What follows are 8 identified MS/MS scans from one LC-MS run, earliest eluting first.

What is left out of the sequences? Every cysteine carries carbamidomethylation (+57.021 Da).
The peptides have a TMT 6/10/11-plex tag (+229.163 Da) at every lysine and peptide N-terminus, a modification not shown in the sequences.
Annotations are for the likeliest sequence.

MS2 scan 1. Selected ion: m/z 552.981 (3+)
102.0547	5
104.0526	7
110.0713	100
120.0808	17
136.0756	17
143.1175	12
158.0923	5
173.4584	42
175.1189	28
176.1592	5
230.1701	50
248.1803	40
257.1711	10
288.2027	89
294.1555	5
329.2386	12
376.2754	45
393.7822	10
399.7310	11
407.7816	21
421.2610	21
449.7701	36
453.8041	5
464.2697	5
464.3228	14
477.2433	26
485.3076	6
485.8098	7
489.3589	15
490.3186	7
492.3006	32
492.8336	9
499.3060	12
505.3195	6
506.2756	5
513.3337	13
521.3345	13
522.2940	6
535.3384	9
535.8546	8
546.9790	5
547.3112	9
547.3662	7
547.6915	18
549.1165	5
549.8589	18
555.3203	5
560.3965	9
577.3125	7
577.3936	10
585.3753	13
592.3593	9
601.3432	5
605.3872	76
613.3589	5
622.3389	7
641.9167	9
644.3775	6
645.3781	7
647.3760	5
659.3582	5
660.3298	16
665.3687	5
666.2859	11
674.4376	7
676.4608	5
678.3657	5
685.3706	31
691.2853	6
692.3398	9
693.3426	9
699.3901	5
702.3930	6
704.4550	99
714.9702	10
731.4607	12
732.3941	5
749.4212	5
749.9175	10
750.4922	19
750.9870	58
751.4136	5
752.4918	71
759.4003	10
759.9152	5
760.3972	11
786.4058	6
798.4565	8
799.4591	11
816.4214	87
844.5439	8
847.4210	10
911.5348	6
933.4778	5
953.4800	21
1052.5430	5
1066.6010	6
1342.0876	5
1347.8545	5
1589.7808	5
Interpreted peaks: 175.1189 is y1 +R | 288.2027 is y2 +L | 660.3298 is y5 +QED | 759.4003 is y6 +V | 816.4214 is y7 +G | 953.4800 is y8 +H | 477.2433 is y8^2 | 1052.5430 is y9 +V | 329.2386 is b1 +V | 492.3006 is b2 +Y | 605.3872 is b3 +I | 704.4550 is b4 +V | 421.2610 is b5^2 +H | 449.7701 is b6^2 +G | 499.3060 is b7^2 +V | 685.3706 is b10^2 +QED | 158.0923 is y1-NH3 | 577.3936 is a3 | 676.4608 is a4 | 546.9790 is parent-H2O^3 | 294.1555 is internal-VHG | 102.0547 is immonium E | 110.0713 is immonium H | 136.0756 is immonium Y | 230.1701 is intact tag | 547.3112 is parent-H2O^3 13C
Peptide candidates:
* VYIVHGVQEDLR: almost certain
Source protein: Exosome complex component RRP42 (EXOSC7, Q15024)
Organism: Homo sapiens
Probably co-isolated: GKGILGNAIK (3+, m/z 553.37): 376.2754 is y1 | 489.3589 is y2 | 560.3965 is y3 | 674.4376 is y4 | 731.4607 is y5 | 844.5439 is y6

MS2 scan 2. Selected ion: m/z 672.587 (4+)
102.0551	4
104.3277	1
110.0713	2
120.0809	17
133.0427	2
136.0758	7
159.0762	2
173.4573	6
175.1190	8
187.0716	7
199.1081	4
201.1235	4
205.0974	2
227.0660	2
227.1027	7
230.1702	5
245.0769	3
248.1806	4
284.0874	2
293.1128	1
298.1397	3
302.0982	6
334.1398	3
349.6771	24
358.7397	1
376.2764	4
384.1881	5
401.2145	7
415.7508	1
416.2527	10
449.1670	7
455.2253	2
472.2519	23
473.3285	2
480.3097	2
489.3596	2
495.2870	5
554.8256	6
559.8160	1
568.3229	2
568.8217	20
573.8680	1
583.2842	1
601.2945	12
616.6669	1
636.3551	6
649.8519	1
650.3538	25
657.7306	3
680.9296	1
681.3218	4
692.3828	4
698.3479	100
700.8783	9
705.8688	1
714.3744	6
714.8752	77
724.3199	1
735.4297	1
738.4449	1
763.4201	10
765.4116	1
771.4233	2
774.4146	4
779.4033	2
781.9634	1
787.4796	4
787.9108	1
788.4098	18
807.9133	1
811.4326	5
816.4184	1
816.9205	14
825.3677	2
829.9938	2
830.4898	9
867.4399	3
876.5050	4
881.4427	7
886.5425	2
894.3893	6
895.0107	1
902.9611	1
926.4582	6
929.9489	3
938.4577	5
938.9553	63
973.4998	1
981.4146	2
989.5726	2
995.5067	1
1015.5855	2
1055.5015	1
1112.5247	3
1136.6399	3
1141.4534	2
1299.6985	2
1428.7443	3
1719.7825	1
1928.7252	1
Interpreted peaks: 175.1190 is y1 +R | 401.2145 is y3 +PE | 472.2519 is y4 +A | 601.2945 is y5 +E | 698.3479 is y6 +P | 349.6771 is y6^2 | 811.4326 is y7 +I | 926.4582 is y8 +D | 1055.5015 is y9 +E | 1112.5247 is y10 +G | 358.7397 is b2^2 +KE | 416.2527 is b3^2 +D | 989.5726 is b5 +GT | 495.2870 is b5^2 | 1136.6399 is b6 +F | 568.8217 is b6^2 | 1299.6985 is b7 +Y | 650.3538 is b7^2 | 1428.7443 is b8 +E | 714.8752 is b8^2 | 788.4098 is b9^2 +F | 816.9205 is b10^2 +G | 881.4427 is b11^2 +E | 938.9553 is b12^2 +D | 995.5067 is b13^2 +I | 384.1881 is y3-NH3 | 455.2253 is y4-NH3 | 583.2842 is y5-H2O | 681.3218 is y6-NH3 | 559.8160 is b6-H2O^2 | 705.8688 is b8-H2O^2 | 779.4033 is b9-H2O^2 | 807.9133 is b10-H2O^2 | 929.9489 is b12-H2O^2 | 159.0762 is internal-GT | 187.0716 is internal-GE | 199.1081 is internal-PE-CO | 205.0974 is internal-FG | 227.0660 is internal-ED-H2O | 227.1027 is internal-PE | 245.0769 is internal-ED | 284.0874 is internal-EDG-H2O | 293.1128 is internal-YE | 298.1397 is internal-PEA | 302.0982 is internal-EDG | 334.1398 is internal-EFG | 449.1670 is internal-FGED | 102.0551 is immonium E | 120.0809 is immonium F | 136.0758 is immonium Y | 230.1702 is intact tag
Peptide candidates:
* KEDGTFYEFGEDIPEAPER: almost certain
Source protein: Asparagine--tRNA ligase, cytoplasmic (NARS1, O43776)
Organism: Homo sapiens

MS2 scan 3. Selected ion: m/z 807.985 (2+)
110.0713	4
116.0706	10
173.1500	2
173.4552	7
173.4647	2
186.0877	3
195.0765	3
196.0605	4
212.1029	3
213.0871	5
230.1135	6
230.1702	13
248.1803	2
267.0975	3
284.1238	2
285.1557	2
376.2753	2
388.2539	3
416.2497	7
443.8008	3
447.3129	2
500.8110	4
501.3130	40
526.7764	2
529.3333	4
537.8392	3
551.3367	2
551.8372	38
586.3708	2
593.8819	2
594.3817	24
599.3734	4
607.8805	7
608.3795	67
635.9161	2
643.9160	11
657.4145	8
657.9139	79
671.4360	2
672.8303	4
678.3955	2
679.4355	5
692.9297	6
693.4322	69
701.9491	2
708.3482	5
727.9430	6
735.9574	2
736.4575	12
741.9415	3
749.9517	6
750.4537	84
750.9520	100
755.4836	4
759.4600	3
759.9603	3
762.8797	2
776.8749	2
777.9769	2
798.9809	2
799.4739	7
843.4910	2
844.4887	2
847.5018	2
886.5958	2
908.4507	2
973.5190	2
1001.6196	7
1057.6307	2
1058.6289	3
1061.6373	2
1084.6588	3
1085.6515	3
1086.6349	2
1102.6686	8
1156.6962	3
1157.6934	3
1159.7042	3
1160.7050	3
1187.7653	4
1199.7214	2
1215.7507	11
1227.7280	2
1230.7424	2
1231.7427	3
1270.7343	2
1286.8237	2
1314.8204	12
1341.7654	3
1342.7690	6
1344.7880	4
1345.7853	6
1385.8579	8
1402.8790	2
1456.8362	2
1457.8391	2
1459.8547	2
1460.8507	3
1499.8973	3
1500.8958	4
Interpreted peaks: 116.0706 is y1 +P | 230.1135 is y2 +N | 1086.6349 is y8 | 1199.7214 is y9 +I | 416.2497 is b1 +W | 529.3333 is b2 +I | 886.5958 is b3 +K | 1001.6196 is b4 +D | 1102.6686 is b5 +T | 551.8372 is b5^2 | 1215.7507 is b6 +I | 608.3795 is b6^2 | 1314.8204 is b7 +V | 657.9139 is b7^2 | 1385.8579 is b8 +A | 693.4322 is b8^2 | 1499.8973 is b9 +N | 750.4537 is b9^2 | 212.1029 is y2-H2O | 213.0871 is y2-NH3 | 284.1238 is y3-NH3 | 1084.6588 is b5-H2O | 599.3734 is b6-H2O^2 | 741.9415 is b9-NH3^2 | 388.2539 is a1 | 1286.8237 is a7 | 798.9809 is parent-H2O^2 | 799.4739 is parent-NH3^2 | 186.0877 is internal-AN | 285.1557 is internal-VAN | 230.1702 is intact tag | 750.9520 is b9^2 13C | 1500.8958 is b9 13C
Peptide candidates:
* WIKDTIVANP: almost certain
Source protein: Prostate-specific antigen (KLK3, P07288)
Organism: Homo sapiens

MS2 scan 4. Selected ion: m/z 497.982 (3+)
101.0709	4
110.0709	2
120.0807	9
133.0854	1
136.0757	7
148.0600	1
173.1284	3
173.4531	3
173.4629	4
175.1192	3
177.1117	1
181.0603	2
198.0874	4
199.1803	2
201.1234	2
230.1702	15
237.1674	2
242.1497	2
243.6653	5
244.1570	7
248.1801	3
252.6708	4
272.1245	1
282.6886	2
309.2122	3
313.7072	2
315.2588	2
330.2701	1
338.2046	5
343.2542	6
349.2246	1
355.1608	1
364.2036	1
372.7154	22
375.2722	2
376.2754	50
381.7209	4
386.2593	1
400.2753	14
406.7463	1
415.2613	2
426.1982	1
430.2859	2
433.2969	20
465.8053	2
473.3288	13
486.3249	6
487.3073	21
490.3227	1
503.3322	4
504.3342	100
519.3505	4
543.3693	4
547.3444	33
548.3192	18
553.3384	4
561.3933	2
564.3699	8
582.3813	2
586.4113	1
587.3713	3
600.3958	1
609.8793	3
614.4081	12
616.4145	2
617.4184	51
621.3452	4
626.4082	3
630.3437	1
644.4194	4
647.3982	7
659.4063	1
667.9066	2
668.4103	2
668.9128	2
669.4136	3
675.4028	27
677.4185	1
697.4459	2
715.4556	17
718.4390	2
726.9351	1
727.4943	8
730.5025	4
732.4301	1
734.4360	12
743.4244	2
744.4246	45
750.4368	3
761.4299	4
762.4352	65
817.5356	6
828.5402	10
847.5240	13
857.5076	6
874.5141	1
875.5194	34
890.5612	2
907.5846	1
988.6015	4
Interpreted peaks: 376.2754 is y1 +K | 504.3342 is y2 +Q | 252.6708 is y2^2 | 617.4184 is y3 +I | 309.2122 is y3^2 | 730.5025 is y4 +L | 817.5356 is y5 +S | 343.2542 is b1 +I | 400.2753 is b2 +G | 547.3444 is b3 +F | 675.4028 is b4 +Q | 762.4352 is b5 +S | 875.5194 is b6 +L | 988.6015 is b7 +I | 486.3249 is y2-H2O | 487.3073 is y2-NH3 | 244.1570 is y2-NH3^2 | 600.3958 is y3-NH3 | 744.4246 is b5-H2O | 857.5076 is b6-H2O | 315.2588 is a1 | 519.3505 is a3 | 734.4360 is a5 | 847.5240 is a6 | 173.1284 is internal-SL-CO | 201.1234 is internal-SL | 242.1497 is internal-IQ | 101.0709 is immonium Q | 120.0807 is immonium F | 230.1702 is intact tag
Peptide candidates:
* IGFQSLIQK: almost certain
Source protein: Myotubularin-related protein 12 (MTMR12, Q9C0I1)
Organism: Homo sapiens

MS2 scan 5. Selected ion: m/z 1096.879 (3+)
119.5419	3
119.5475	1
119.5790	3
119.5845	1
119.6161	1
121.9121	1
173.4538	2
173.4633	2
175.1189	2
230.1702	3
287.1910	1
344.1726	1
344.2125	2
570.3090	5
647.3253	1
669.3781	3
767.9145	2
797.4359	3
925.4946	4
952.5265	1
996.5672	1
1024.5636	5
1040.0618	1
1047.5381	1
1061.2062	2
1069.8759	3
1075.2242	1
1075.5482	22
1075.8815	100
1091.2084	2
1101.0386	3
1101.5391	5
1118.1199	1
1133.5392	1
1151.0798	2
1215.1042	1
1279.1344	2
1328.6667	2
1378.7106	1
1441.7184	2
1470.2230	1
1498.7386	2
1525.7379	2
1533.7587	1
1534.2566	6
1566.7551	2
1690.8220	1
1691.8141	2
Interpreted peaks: 175.1189 is y1 +R | 647.3253 is y5 | 287.1910 is b1 +G | 344.2125 is b2 +G | 570.3090 is b4 +PE | 669.3781 is b5 +V | 797.4359 is b6 +Q | 925.4946 is b7 +Q | 1024.5636 is b8 +V | 1378.7106 is b12 | 767.9145 is b13^2 +R | 344.1726 is y2-NH3 | 1690.8220 is y14-CH4SO | 996.5672 is a8 | 1075.5482 is parent-CH4SO^3 | 1091.2084 is parent-NH3^3 | 230.1702 is intact tag | 1691.8141 is y14-CH4SO 13C
Peptide candidates:
* GGPEVQQVPAGERPLWFICSGM(+15.99)GTQWR: highly likely
Source protein: Fatty acid synthase (FASN, P49327)
Organism: Homo sapiens

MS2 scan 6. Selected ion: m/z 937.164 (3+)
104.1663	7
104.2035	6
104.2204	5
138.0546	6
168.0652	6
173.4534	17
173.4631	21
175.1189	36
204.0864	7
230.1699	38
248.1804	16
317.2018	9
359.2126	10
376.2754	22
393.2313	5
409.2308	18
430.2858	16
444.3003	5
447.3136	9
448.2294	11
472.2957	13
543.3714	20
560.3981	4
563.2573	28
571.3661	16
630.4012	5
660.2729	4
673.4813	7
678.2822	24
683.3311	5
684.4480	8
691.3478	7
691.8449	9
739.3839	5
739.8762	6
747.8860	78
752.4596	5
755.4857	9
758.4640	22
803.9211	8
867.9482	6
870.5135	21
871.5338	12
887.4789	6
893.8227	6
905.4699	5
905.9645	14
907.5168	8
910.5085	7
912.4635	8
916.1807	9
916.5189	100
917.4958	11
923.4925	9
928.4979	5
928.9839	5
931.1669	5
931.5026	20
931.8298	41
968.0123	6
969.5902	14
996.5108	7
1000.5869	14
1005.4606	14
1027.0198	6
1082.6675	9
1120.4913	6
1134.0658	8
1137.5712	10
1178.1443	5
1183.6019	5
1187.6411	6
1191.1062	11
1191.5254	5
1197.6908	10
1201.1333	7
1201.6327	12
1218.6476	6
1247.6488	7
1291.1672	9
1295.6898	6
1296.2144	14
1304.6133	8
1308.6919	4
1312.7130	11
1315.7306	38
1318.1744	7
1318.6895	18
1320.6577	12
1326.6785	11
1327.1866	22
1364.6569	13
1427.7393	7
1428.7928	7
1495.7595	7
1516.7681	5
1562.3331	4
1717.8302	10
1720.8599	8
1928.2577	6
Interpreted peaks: 175.1189 is y1 +R | 409.2308 is y3 +PH | 691.3478 is y11^2 | 747.8860 is y12^2 +L | 1134.0658 is y19^2 | 317.2018 is b1 +S | 430.2858 is b2 +L | 543.3714 is b3 +L | 630.4012 is b4 +S | 758.4640 is b5 +Q | 1000.5869 is b7 +LE | 1315.7306 is b10 +SLD | 1201.1333 is b19^2 | 887.4789 is y7-NH3 | 1364.6569 is y11-NH3 | 931.1669 is parent-H2O^3 | 230.1699 is intact tag | 691.8449 is y11^2 13C | 1201.6327 is b19^2 13C
Peptide candidates:
* SLLSQLESLDLPGYCPLREPHR: almost certain
Source protein: Coiled-coil domain-containing protein 116 (CCDC116, Q8IYX3)
Organism: Homo sapiens

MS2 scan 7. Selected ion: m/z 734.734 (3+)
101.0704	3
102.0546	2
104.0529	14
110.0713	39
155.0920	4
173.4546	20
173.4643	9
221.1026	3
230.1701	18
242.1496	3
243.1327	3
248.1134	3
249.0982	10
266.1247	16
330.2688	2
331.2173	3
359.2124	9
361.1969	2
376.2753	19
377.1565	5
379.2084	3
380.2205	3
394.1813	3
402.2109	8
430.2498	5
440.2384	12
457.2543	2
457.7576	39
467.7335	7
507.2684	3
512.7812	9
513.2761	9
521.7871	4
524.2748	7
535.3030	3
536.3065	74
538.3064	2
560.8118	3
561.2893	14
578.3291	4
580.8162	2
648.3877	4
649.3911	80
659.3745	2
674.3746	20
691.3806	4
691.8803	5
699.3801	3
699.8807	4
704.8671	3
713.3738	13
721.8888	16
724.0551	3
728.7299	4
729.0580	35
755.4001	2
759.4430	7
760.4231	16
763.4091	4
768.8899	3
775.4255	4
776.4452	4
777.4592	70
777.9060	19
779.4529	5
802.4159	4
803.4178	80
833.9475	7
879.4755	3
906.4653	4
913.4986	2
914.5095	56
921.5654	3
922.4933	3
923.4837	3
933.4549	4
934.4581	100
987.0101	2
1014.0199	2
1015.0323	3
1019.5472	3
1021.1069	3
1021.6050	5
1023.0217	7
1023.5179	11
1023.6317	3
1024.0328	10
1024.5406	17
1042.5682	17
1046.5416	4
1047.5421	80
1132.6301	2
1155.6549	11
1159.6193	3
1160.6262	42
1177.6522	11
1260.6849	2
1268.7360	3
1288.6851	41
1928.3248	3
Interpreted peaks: 376.2753 is y1 +K | 536.3065 is y2 +C | 649.3911 is y3 +I | 914.5095 is y5 +HQ | 457.7576 is y5^2 | 1042.5682 is y6 +Q | 521.7871 is y6^2 | 1155.6549 is y7 +L | 578.3291 is y7^2 | 1268.7360 is y8 +L | 922.4933 is y13^2 | 359.2124 is b1 +E | 430.2498 is b2 +A | 561.2893 is b3 +M | 674.3746 is b4 +L | 803.4178 is b5 +E | 934.4581 is b6 +M | 1047.5421 is b7 +L | 1160.6262 is b8 +L | 1288.6851 is b9 +Q | 713.3738 is b10^2 +H | 833.9475 is b12^2 +QI | 759.4430 is y4-H2O | 760.4231 is y4-NH3 | 513.2761 is y6-NH3^2 | 691.8803 is y9-NH3^2 | 704.8671 is b10-NH3^2 | 768.8899 is b11-NH3^2 | 331.2173 is a1 | 775.4255 is a5 | 906.4653 is a6 | 1019.5472 is a7 | 1132.6301 is a8 | 1260.6849 is a9 | 728.7299 is parent-H2O^3 | 729.0580 is parent-NH3^3 | 242.1496 is internal-LQ | 243.1327 is internal-LE | 266.1247 is internal-QH | 379.2084 is internal-LQH | 394.1813 is internal-QHQ | 507.2684 is internal-LQHQ | 101.0704 is immonium Q | 102.0546 is immonium E | 104.0529 is immonium M | 110.0713 is immonium H | 230.1701 is intact tag
Peptide candidates:
* EAMLEMLLQHQICK: almost certain
Source protein: Sperm-associated antigen 8 (SPAG8, Q99932)
Organism: Homo sapiens

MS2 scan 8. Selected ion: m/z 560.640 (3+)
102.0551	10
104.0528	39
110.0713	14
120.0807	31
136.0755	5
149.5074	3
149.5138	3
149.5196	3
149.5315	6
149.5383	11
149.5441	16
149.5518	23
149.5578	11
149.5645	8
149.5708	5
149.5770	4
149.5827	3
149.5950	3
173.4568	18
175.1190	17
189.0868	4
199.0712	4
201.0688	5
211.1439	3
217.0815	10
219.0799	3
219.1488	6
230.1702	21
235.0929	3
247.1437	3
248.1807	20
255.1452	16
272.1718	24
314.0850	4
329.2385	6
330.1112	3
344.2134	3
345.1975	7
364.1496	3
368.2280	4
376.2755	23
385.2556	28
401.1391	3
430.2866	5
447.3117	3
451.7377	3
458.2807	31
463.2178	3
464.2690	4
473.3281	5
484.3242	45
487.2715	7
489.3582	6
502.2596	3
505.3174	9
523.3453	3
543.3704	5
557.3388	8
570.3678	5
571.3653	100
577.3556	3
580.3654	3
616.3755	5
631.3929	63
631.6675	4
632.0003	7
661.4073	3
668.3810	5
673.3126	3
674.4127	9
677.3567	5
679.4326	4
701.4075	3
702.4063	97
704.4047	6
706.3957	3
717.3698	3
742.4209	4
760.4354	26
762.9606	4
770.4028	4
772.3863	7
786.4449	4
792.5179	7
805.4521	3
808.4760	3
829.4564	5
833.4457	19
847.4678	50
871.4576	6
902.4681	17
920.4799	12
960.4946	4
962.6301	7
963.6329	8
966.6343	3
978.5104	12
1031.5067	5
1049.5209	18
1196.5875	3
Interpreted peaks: 175.1190 is y1 +R | 272.1718 is y2 +P | 385.2556 is y3 +L | 484.3242 is y4 +V | 631.3929 is y5 +F | 760.4354 is y6 +E | 847.4678 is y7 +S | 978.5104 is y8 +M | 345.1975 is b1 +D | 458.2807 is b2 +L | 571.3653 is b3 +L | 702.4063 is b4 +M | 833.4457 is b5 +M | 920.4799 is b6 +S | 1049.5209 is b7 +E | 1196.5875 is b8 +F | 255.1452 is y2-NH3 | 368.2280 is y3-NH3 | 742.4209 is y6-H2O | 829.4564 is y7-H2O | 960.4946 is y8-H2O | 902.4681 is b6-H2O | 1031.5067 is b7-H2O | 430.2866 is a2 | 543.3704 is a3 | 674.4127 is a4 | 805.4521 is a5 | 189.0868 is internal-SE-CO | 199.0712 is internal-SE-H2O | 201.0688 is internal-MS-H2O | 211.1439 is internal-LP | 217.0815 is internal-SE | 219.0799 is internal-MS | 219.1488 is internal-FV-CO | 247.1437 is internal-FV | 364.1496 is internal-SEF | 463.2178 is internal-SEFV | 102.0551 is immonium E | 104.0528 is immonium M | 120.0807 is immonium F | 230.1702 is intact tag
Peptide candidates:
* DLLMMSEFVLPR: almost certain
Source protein: E3 ubiquitin-protein ligase UBR3 (UBR3, Q6ZT12)
Organism: Homo sapiens

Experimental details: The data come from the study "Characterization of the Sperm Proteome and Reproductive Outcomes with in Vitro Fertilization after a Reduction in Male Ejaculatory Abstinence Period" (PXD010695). Biological source: Homo sapiens. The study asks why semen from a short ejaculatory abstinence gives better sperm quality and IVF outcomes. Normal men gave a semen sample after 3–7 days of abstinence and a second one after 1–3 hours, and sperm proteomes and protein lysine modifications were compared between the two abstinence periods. Conditions of this sample: material: sperm from semen; clinical group: normal. Enzyme used for proteolysis: trypsin. Spectra from Orbitrap Fusion, fragmentation method HCD.